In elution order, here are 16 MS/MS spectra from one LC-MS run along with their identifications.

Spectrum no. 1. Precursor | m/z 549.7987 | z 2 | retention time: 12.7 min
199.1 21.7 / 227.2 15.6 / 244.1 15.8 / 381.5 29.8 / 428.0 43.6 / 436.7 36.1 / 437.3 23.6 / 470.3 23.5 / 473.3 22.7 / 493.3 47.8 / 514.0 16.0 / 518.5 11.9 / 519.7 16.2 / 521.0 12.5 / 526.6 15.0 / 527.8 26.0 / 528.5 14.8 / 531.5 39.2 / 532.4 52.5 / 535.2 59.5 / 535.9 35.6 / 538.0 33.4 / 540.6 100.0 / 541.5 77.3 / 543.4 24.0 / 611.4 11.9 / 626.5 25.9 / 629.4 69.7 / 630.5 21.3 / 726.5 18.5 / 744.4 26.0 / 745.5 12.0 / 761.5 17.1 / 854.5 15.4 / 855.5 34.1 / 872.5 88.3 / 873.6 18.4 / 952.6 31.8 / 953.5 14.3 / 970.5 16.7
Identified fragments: 540.6 [precursor-18^2+], 872.5 [y(7)], 629.4 [y(5)], 493.3 [y(8)^2+], 436.7 [y(7)^2+], 952.6 [b(8)], 744.4 [y(6)], 626.5 [b(5)], 470.3 [b(4)], 473.3 [y(4)], 199.1 [a(2)], 630.5 [y(5) iso1], 726.5 [y(6)-18], 873.6 [y(7) iso1], 244.1 [y(2)-18], 227.2 [b(2)], 854.5 [y(7)-18], 953.5 [b(8) iso1], 745.5 [y(6) iso1], 611.4 [y(5)-18]
Leading candidate: LIQDRPNDK 99%
Monoisotopic mass: 1097.5829 Da
Explained intensity: 52%
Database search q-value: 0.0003

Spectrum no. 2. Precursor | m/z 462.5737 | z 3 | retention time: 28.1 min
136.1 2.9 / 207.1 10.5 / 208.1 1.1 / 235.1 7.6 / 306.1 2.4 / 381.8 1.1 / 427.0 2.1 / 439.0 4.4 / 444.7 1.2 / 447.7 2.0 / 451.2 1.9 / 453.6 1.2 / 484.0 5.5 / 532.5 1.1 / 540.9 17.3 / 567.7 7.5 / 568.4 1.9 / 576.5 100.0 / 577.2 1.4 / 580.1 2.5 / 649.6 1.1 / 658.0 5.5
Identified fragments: 576.5 [y(10)^2+], 540.9 [y(9)^2+], 207.1 [a(2) or y(3)^2+], 235.1 [b(2)], 484.0 [y(8)^2+], 658.0 [y(11)^2+], 439.0 [y(11)^3+], 136.1 [imm. Y], 306.1 [b(3)]
Leading candidate: AYANGFVHLHTR 99%
Monoisotopic mass: 1384.7000 Da
Explained intensity: 86%
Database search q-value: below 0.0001

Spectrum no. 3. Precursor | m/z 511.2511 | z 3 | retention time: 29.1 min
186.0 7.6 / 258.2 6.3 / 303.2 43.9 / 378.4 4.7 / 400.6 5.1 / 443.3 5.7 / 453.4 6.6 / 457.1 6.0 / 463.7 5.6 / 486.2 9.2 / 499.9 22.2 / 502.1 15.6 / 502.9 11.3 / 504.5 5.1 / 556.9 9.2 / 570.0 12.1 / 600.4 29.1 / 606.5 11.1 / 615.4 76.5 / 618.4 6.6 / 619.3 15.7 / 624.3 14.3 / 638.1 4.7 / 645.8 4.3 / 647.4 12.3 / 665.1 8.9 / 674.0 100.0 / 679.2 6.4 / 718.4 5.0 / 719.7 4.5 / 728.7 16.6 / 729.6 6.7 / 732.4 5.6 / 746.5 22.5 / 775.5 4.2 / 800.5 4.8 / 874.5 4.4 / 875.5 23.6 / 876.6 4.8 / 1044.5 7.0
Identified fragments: 674.0 [y(11)^2+], 615.4 [b(11)^2+], 303.2 [y(2)], 600.4 [y(10)^2+], 619.3 [y(5)], 606.5 [b(11)-18^2+ or b(5)], 556.9 [y(9)^2+], 665.1 [y(11)-18^2+ or y(11)-17^2+], 186.0 [b(2)], 679.2 [b(12)^2+], 457.1 [b(8)^2+], 463.7 [y(8)^2+], 732.4 [y(6)], 800.5 [b(7)]
Leading candidate: GKFSWGHINSDQR 99%
Monoisotopic mass: 1530.7328 Da
Explained intensity: 57%
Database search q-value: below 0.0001

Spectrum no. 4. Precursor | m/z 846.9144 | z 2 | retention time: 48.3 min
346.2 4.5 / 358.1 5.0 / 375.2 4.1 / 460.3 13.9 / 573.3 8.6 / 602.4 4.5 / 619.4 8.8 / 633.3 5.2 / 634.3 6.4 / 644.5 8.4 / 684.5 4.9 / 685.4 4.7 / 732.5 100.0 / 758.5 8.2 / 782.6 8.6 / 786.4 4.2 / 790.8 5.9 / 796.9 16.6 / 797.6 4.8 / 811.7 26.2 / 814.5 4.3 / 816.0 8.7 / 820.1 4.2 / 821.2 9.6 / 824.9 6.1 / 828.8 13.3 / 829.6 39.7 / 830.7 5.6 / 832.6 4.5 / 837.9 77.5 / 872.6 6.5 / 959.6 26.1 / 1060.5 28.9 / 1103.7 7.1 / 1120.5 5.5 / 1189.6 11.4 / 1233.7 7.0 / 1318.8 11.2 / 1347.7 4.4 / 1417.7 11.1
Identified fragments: 837.9 [precursor-18^2+], 1060.5 [y(10)], 959.6 [y(9)], 460.3 [y(4)], 1189.6 [y(11)], 1318.8 [y(12)], 1417.7 [y(13)], 821.2 [b(7)], 573.3 [y(5)], 644.5 [y(6)], 758.5 [y(7)], 1233.7 [b(11)], 872.6 [y(8)], 1120.5 [b(10)], 633.3 [b(5)], 358.1 [b(3)-17], 346.2 [y(3)], 1347.7 [b(12)], 375.2 [b(3)]
Leading candidate: QFVEETSNNALNQAK 99%
Monoisotopic mass: 1691.8115 Da
Explained intensity: 47%
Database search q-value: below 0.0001

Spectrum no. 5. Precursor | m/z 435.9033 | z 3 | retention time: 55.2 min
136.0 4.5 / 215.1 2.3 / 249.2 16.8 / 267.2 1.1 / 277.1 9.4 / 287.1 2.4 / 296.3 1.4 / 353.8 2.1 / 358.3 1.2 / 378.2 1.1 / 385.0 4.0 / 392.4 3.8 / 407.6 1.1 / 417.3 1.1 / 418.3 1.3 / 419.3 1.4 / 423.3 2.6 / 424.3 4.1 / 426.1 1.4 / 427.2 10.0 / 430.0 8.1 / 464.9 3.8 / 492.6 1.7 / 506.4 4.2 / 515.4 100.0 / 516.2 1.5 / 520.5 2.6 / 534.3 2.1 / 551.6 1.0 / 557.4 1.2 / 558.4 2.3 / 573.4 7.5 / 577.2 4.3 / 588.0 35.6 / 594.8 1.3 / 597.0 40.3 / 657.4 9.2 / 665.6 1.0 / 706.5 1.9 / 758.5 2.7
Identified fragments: 515.4 [y(8)^2+], 597.0 [y(9)^2+], 588.0 [y(9)-18^2+], 249.2 [a(2)], 277.1 [b(2)], 430.0 [precursor-18^3+], 573.4 [y(4)], 136.0 [imm. Y], 506.4 [y(8)-18^2+], 464.9 [y(7)^2+], 287.1 [y(4)^2+]
Leading candidate: IYTNLKPWDR 99%
Monoisotopic mass: 1304.6877 Da
Explained intensity: 76%
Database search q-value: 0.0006

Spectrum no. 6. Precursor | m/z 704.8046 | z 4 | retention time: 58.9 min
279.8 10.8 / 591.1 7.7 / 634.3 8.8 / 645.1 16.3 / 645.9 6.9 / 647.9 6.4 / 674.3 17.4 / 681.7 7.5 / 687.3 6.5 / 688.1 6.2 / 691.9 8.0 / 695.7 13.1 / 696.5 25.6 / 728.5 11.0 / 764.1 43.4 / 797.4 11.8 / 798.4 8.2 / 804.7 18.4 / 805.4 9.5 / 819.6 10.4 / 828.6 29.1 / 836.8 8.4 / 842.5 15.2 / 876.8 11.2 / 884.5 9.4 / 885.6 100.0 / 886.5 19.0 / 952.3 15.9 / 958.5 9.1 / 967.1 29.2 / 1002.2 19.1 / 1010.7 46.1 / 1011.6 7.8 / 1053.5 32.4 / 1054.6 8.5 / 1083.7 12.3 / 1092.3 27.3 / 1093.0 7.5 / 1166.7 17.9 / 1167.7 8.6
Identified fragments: 885.6 [y(14)^2+], 1010.7 [y(16)^2+], 764.1 [y(12)^2+], 967.1 [y(15)^2+], 828.6 [y(13)^2+], 1092.3 [y(17)^2+], 804.7 [y(19)^3+], 674.3 [y(16)^3+], 645.1 [y(15)^3+], 842.5 [y(20)^3+], 797.4 [b(6)], 728.5 [y(17)^3+], 884.5 [b(7)], 634.3 [b(5)]
Leading candidate: YKNPMYSYNEDGTEHYYEFHTK 90%
Monoisotopic mass: 2815.1860 Da
Explained intensity: 56%
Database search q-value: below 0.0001

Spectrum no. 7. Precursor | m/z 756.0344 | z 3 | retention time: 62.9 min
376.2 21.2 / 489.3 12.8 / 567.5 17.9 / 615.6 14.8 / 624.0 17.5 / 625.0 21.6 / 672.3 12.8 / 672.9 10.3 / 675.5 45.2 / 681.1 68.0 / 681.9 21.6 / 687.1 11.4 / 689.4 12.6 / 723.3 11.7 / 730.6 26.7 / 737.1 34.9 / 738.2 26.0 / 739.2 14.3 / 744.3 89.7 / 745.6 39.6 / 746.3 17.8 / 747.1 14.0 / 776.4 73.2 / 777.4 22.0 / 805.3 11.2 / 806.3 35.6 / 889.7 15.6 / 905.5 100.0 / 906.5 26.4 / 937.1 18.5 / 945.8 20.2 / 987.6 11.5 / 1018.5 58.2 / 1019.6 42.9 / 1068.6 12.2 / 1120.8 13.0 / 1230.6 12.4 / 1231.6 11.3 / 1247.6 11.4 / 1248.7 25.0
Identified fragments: 905.5 [y(8) or b(7)], 776.4 [y(7)], 681.1 [y(12)^2+ or b(11)^2+], 1018.5 [b(8)], 675.5 [y(6)], 745.6 [b(12)^2+], 806.3 [b(6)], 730.6 [y(13)^2+], 777.4 [y(7) iso1], 376.2 [y(3)], 945.8 [b(16)^2+], 567.5 [y(10)^2+], 624.0 [b(10)^2+], 489.3 [y(4)], 1247.6 [y(11)]
Leading candidate: YEDREIVINNNETGEITQK at M+1 90%
Monoisotopic mass: 2264.0921 Da
Explained intensity: 53%

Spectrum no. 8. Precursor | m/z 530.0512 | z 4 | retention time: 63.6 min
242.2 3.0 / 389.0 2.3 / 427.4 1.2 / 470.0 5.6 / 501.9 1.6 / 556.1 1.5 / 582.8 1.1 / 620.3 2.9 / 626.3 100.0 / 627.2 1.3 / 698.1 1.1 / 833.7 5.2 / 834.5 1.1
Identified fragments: 626.3 [y(17)^3+], 833.7 [y(15)^2+], 242.2 [b(2)], 389.0 [y(10)^3+]
Leading candidate: IKPIGTLDDGRLELVHNAR 90%
Monoisotopic mass: 2116.1753 Da
Explained intensity: 86%
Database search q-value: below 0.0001

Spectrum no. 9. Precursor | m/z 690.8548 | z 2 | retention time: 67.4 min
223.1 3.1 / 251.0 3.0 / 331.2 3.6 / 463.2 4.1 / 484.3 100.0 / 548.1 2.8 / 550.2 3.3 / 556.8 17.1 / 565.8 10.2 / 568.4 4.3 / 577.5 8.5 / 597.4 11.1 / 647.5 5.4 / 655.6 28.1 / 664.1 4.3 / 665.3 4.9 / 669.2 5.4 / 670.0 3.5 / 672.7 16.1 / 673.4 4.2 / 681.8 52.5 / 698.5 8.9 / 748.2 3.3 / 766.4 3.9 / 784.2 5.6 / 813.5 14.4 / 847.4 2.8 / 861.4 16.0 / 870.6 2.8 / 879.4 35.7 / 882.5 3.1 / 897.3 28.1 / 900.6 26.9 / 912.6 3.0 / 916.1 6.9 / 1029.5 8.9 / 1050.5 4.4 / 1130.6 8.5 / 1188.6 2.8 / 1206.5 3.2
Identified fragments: 484.3 [y(4)], 681.8 [precursor-18^2+], 879.4 [b(8)-18], 897.3 [b(8)], 900.6 [y(8)], 556.8 [y(10)-18^2+], 813.5 [y(7)], 597.4 [y(5)], 565.8 [y(10)^2+], 698.5 [y(6)], 1029.5 [y(9)], 1130.6 [y(10)], 784.2 [b(7)], 647.5 [y(11)^2+], 665.3 [b(6)-18], 568.4 [b(5)], 463.2 [b(4)-18], 766.4 [b(7)-18], 550.2 [b(5)-18], 1206.5 [b(11)], 882.5 [y(8)-18], 223.1 [a(2)], 251.0 [b(2)], 1188.6 [b(11)-18]
Leading candidate: SYTESDTIPIVR 99%
Monoisotopic mass: 1379.6933 Da
Explained intensity: 76%
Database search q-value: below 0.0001

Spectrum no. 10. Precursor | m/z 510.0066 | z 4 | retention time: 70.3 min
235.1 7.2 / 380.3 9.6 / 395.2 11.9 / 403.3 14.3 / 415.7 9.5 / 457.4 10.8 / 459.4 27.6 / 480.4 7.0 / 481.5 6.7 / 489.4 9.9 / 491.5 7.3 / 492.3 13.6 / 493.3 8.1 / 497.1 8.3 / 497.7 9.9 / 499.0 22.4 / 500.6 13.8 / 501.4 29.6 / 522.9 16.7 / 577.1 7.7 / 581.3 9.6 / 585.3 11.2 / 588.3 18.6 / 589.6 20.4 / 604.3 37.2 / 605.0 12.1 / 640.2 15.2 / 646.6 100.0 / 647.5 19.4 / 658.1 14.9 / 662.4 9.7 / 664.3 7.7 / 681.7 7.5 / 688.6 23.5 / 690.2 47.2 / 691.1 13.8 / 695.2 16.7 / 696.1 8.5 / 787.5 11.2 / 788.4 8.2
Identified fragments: 604.3 [y(9)^2+], 459.4 [y(11)^3+], 688.6 [y(11)^2+], 522.9 [y(8)^2+], 640.2 [y(10)^2+], 457.4 [y(7)^2+], 497.7 [b(8)^2+], 662.4 [b(5)], 380.3 [b(6)^2+ or b(3)-18], 415.7 [b(7)^2+]
Leading candidate: FIHYTPAYMYHEPLVR 90%
Monoisotopic mass: 2035.9978 Da
Explained intensity: 26%
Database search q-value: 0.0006

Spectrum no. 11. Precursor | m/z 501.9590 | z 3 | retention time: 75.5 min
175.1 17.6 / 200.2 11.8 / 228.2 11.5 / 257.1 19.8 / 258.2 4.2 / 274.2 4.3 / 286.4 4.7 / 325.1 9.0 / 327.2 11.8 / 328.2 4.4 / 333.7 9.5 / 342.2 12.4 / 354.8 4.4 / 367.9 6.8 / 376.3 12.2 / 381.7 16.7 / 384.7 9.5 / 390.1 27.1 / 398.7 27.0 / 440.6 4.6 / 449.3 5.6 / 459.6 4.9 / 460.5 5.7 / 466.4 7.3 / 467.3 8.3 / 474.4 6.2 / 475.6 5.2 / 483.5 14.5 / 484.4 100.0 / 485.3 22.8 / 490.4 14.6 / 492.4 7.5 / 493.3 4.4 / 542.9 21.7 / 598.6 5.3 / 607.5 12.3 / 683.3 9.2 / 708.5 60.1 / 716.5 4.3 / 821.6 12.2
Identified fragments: 708.5 [y(6)], 398.7 [b(7)^2+], 342.2 [b(6)^2+], 607.5 [y(5)], 821.6 [y(7)], 327.2 [b(3)], 333.7 [b(6)-17^2+ or b(6)-18^2+], 683.3 [b(6)], 466.4 [y(8)-18^2+], 449.3 [b(8)^2+], 354.8 [y(6)^2+]
Leading candidate: GRLNNQITSIIFK 99%
Monoisotopic mass: 1502.8569 Da
Explained intensity: 31%
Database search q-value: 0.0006

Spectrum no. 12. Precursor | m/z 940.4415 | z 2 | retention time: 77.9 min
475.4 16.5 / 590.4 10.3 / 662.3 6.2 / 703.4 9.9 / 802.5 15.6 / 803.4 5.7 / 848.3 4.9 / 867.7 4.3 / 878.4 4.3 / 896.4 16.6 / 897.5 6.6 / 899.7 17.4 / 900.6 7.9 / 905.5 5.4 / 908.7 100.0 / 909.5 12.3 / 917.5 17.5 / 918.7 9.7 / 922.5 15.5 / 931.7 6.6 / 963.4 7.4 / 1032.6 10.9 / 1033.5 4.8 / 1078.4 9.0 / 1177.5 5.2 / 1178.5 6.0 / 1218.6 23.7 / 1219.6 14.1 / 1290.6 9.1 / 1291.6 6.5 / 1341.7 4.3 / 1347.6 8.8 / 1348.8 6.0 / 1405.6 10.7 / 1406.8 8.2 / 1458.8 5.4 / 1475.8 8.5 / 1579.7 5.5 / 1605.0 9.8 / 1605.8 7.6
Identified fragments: 1218.6 [y(10)], 917.5 [y(8)], 475.4 [y(4)], 802.5 [y(7)], 1219.6 [y(10) iso1], 1032.6 [y(9)], 1405.6 [b(11)], 590.4 [y(5)], 703.4 [y(6)], 1605.0 [y(13)], 918.7 [y(8) iso1], 1290.6 [b(10)], 1078.4 [b(8)], 1347.6 [y(11)], 1475.8 [y(12)], 1406.8 [b(11) iso1], 1605.8 [y(13) iso1], 963.4 [b(7)], 931.7 [precursor-18^2+], 1291.6 [b(10) iso1], 662.3 [b(5)], 1348.8 [y(11) iso1], 803.4 [y(7) iso1], 1458.8 [y(12)-17], 1177.5 [b(9)], 848.3 [b(6)], 1033.5 [y(9) iso1]
Leading candidate: M(+15.99)KEQEWDDVIDTNLK 99%
Monoisotopic mass: 1878.8669 Da
Explained intensity: 56%
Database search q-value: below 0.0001

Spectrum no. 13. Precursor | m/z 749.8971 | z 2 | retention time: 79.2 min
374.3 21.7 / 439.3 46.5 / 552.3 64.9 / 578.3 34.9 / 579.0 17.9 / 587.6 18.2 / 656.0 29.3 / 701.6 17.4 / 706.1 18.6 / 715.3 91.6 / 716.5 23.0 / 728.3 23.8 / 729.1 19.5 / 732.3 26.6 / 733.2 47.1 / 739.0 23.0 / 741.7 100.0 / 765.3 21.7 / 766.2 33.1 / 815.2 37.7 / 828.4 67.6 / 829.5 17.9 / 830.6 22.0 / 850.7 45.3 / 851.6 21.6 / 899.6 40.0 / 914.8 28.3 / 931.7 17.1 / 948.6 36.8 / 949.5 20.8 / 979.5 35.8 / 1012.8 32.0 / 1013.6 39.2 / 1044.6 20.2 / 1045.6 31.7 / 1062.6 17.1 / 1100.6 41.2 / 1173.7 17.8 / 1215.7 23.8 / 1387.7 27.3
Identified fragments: 741.7 [precursor-17^2+], 552.3 [b(4)-17], 374.3 [y(3)], 765.3 [b(6)-18], 1044.6 [y(9)]
Leading candidate: YYQNTLQTILNK 90%
Monoisotopic mass: 1497.7827 Da
Explained intensity: 17%
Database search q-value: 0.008

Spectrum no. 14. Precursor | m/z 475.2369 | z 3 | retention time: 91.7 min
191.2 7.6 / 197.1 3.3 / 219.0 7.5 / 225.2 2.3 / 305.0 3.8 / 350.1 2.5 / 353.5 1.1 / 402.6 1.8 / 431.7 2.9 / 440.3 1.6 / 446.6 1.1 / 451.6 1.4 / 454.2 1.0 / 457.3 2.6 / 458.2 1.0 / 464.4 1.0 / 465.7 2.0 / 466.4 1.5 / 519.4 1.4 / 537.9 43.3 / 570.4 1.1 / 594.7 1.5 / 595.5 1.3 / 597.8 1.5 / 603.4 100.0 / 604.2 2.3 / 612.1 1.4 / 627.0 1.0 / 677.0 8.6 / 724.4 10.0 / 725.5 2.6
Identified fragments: 603.4 [y(10)^2+], 537.9 [y(9)^2+], 677.0 [y(11)^2+], 191.2 [a(2)], 219.0 [b(2)], 431.7 [y(7)^2+], 350.1 [b(3)]
Leading candidate: AFMPDIDDPFKK 90%
Monoisotopic mass: 1422.6853 Da
Explained intensity: 78%
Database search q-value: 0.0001

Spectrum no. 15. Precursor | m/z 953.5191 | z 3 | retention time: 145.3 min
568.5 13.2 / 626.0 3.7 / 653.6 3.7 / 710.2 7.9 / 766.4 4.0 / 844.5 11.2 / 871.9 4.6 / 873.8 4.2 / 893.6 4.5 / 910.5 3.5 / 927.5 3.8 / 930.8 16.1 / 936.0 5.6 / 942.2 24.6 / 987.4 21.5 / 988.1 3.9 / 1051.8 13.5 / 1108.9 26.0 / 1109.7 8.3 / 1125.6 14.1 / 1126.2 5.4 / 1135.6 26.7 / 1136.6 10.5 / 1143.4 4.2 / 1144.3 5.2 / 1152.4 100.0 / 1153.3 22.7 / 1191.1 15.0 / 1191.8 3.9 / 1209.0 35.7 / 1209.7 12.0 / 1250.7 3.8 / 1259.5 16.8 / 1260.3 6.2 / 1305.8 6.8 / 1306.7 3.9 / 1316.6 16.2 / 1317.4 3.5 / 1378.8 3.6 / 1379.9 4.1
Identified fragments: 1152.4 [y(20)^2+], 1209.0 [y(21)^2+], 1135.6 [y(9)], 1108.9 [y(19)^2+], 987.4 [y(17)^2+], 1259.5 [y(22)^2+], 1316.6 [y(23)^2+], 930.8 [y(16)^2+], 1051.8 [y(18)^2+], 568.5 [y(9)^2+], 1136.6 [y(9) iso1], 710.2 [y(12)^2+], 1305.8 [y(11)], 873.8 [y(15)^2+], 766.4 [y(13)^2+], 1306.7 [y(11) iso1], 653.6 [y(11)^2+]
Leading candidate: LNNTLSNEINTLIIGIPEHLNQLER 99%
Monoisotopic mass: 2857.5298 Da
Explained intensity: 65%
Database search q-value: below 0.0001

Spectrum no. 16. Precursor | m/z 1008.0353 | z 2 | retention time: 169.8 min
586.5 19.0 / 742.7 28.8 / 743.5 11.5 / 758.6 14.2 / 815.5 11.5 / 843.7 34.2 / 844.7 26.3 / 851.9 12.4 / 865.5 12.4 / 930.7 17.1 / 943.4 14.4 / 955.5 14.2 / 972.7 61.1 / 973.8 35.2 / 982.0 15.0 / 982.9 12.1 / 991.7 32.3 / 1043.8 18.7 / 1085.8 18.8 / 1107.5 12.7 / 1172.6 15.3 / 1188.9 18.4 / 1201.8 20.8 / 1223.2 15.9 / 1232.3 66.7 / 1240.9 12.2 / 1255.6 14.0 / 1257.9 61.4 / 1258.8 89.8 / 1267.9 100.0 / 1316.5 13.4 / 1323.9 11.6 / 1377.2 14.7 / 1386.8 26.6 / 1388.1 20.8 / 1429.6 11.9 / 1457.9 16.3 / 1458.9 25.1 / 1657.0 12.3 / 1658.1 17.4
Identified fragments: 1257.9 [y(12)], 972.7 [y(9)], 973.8 [y(9) iso1], 843.7 [y(8)], 742.7 [y(7)], 1386.8 [y(13)], 586.5 [y(5)], 1085.8 [y(10)], 1043.8 [b(10)], 930.7 [b(9)], 1457.9 [y(14)], 1172.6 [b(11)], 758.6 [b(7)], 1255.6 [b(12)-18], 1657.0 [b(16)], 1240.9 [y(12)-17], 1429.6 [b(14)], 743.5 [y(7) iso1], 815.5 [b(8)]
Leading candidate: VSEIEAEGDIETGVNIVLK 99%
Monoisotopic mass: 2014.0470 Da
Explained intensity: 44%
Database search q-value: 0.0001

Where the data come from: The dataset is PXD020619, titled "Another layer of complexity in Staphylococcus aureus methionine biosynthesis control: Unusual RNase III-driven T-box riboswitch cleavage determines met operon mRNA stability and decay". The sample comes from Staphylococcus aureus subsp. aureus str. Newman. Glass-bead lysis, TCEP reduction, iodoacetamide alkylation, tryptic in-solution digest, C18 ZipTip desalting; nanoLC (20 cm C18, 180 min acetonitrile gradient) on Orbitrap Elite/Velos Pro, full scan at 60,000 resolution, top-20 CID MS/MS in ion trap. Enzymatic digestion was performed using trypsin. The spectra were recorded with CID fragmentation. Fragment tolerance: 0.5 m/z.